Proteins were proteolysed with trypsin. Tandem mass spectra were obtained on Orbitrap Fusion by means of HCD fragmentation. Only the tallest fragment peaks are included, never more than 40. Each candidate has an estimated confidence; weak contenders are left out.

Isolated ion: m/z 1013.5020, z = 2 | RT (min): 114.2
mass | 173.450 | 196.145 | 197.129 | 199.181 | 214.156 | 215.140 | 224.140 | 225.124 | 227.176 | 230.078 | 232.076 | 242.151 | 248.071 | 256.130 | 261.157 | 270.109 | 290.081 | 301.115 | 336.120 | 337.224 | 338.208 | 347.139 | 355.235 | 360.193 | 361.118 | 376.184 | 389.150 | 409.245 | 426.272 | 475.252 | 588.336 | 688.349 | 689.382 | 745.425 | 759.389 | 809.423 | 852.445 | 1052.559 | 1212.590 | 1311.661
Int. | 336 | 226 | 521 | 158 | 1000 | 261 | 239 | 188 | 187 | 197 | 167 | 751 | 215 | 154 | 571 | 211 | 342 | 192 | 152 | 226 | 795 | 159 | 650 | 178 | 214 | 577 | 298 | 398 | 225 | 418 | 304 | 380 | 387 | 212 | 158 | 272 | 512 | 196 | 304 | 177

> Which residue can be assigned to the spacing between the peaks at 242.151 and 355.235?
Observed difference: 113.084. Matching residue: leucine or isoleucine (L/I). Residue mass: 113.084.

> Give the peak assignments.
internal-TL-H2O 197.13, internal-LL-CO 199.18, a(2)+ 214.16, internal-TL 215.14, b(2)-H2O+ 224.14, b(2)-NH3+ 225.12, internal-LL 227.18, internal-DN 230.08, internal-AC[Carbamidomethyl] 232.08, b(2)+ 242.15, internal-C[Carbamidomethyl]S 248.07, y(2)+ 261.16, internal-C[Carbamidomethyl]E 290.08, b(3)-H2O+ 337.22, b(3)-NH3+ 338.21, internal-VC[Carbamidomethyl]S 347.14, b(3)+ 355.24, internal-AC[Carbamidomethyl]E 361.12, y(3)+ 376.18, internal-C[Carbamidomethyl]EV 389.15, b(4)-NH3+ 409.25, b(4)+ 426.27, y(4)+ 475.25, y(5)+ 588.34, y(6)+ 689.38, y(7)+ 852.45, y(9)+ 1052.56, y(10)+ 1212.59, y(11)+ 1311.66

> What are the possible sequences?
QLLAC[Carbamidomethyl]EVC[Carbamidomethyl]SIYTLVDNK (near certain)

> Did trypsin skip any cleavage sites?
Zero.

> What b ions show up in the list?
b2, b3 and b4.

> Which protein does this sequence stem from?
Uncharacterized protein (HMPREF0397_0705, D5RBX0), residues 182 to 198.